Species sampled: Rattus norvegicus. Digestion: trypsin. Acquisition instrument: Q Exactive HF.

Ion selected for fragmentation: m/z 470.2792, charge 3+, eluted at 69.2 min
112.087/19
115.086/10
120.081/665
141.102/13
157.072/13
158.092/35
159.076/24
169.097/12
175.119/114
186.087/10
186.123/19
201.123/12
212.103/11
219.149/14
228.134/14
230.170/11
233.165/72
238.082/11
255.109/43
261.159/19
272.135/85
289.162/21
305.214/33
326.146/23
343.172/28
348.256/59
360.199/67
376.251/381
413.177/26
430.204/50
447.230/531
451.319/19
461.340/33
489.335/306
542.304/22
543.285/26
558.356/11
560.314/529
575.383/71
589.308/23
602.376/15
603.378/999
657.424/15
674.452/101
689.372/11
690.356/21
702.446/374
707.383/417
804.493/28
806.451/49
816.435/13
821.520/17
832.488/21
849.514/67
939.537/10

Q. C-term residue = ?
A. Arginine, symbol R.

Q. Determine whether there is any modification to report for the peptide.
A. Yes - a TMTpro tag on the N-terminus.

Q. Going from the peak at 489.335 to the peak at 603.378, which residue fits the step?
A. Observed 114.043, residue mass 114.043, matched to asparagine (N).

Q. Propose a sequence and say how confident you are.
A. {"(+304.21)-AINVFISANR": "99%"}

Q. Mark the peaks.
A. 112.09 immonium R-NH3; 120.08 immonium F; 158.09 y1-NH3; 159.08 SA internal; 175.12 y1; 186.09 AN internal; 201.12 IS internal; 228.13 IN internal; 233.17 FI-CO internal; 261.16 FI internal; 272.14 y2-NH3; 289.16 y2; 305.21 cleaved tag; 343.17 y3-NH3; 348.26 a1; 360.20 y3; 376.25 b1; 430.20 y4-NH3; 447.23 y4; 461.34 a2; 489.34 b2; 542.30 y5-H2O; 543.29 y5-NH3; 560.31 y5; 575.38 a3; 603.38 b3; 674.45 a4; 689.37 y6-H2O; 690.36 y6-NH3; 702.45 b4; 707.38 y6; 806.45 y7; 821.52 a5; 832.49 b5-NH3; 849.51 b5

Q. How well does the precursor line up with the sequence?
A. The error is -0.1 ppm, given a calculated m/z of 470.2792.

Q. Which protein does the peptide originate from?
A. Programmed cell death protein 10 (Pdcd10, Q6NX65), residues 185 to 194.